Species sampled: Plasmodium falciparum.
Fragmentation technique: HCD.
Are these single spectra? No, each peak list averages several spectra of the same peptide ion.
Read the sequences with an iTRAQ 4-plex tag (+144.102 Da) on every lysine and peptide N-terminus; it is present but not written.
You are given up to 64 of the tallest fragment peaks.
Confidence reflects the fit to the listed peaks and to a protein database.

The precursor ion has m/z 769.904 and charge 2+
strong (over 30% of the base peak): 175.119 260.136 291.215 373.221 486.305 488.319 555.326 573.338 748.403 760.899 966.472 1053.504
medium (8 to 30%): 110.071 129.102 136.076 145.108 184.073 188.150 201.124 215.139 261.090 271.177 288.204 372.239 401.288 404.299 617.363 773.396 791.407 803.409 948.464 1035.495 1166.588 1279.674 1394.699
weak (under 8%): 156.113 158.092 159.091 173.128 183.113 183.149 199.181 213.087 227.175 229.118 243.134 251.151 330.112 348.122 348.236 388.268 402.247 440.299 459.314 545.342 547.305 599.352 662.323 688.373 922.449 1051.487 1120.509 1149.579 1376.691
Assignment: DLLSW(ox)M(ox)ESIIR
Match probability: 99%
Mods: oxidation on W5 and oxidation on M6
Calculated monoisotopic mass: 1537.7932 Da
Explained intensity: 63%
Cleavages seen: 9 of 10
Annotated peaks:
* 145.108 = whole tag
* 158.092 = y1-NH3
* 159.091 = imm(W)
* 173.128 = LS-CO internal
* 175.119 = y1
* 183.113 = LS-H2O internal
* 199.181 = LL-CO internal
* 201.124 = LS internal
* 227.175 = LL internal
* 260.136 = b1
* 271.177 = y2-NH3
* 288.204 = y2
* 373.221 = b2
* 401.288 = y3
* 486.305 = b3
* 488.319 = y4
* 545.342 = a4
* 555.326 = b4-H2O
* 573.338 = b4
* 599.352 = y5-H2O
* 617.363 = y5
* 760.899 = parent-H2O++
* 922.449 = b6
* 948.464 = y7-H2O
* 966.472 = y7
* 1035.495 = y8-H2O
* 1051.487 = b7
* 1053.504 = y8
* 1120.509 = b8-H2O
* 1166.588 = y9
* 1279.674 = y10